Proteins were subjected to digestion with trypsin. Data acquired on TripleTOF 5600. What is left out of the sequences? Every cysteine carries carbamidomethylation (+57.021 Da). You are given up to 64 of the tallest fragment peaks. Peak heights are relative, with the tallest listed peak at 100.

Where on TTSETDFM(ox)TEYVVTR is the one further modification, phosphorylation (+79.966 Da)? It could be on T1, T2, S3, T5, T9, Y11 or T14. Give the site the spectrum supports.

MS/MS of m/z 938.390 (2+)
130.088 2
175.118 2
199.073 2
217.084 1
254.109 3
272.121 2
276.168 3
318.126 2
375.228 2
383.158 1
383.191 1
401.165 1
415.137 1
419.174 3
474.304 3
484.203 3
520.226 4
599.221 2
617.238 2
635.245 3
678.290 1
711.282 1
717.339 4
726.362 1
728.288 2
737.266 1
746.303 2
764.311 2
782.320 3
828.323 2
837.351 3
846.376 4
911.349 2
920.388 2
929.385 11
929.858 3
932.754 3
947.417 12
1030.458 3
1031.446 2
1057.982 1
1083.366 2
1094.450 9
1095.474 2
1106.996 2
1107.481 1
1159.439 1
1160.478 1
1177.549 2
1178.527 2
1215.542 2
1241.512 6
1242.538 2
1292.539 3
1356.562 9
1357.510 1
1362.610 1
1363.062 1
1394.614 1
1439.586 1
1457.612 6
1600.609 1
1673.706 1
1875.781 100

It is on Y11, making the peptide TTSETDFM(ox)TEY(ph)VVTR. Compatible with y5 at 717.339, y6 at 846.376 and b10 at 1159.439: Y11. Not compatible: T9. Compatible with y2 at 276.168, y3 at 375.228 and y4 at 474.304: Y11. Not compatible: T14. y7 at 947.417, y8 at 1094.450 and y10 at 1356.562: consistent with Y11, not with T5.

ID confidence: 0.99
Fragment matches: {"175.118": "y1", "272.121": "b3-H2O", "276.168": "y2", "375.228": "y3", "401.165": "b4-H2O", "419.174": "b4", "474.304": "y4", "520.226": "b5", "617.238": "b6-H2O", "635.245": "b6", "717.339": "y5", "764.311": "b7-H2O", "782.320": "b7", "828.323": "y13-H2O^2", "837.351": "y13^2", "846.376": "y6", "911.349": "b8-H2O", "929.385": "prec-H2O^2", "929.858": "prec-NH3^2", "947.417": "y7", "1030.458": "y8-CH4SO", "1094.450": "y8", "1159.439": "b10", "1241.512": "y9", "1356.562": "y10", "1439.586": "y11-H2O", "1457.612": "y11", "1600.609": "b13", "1673.706": "y13", "1875.781": "prec"}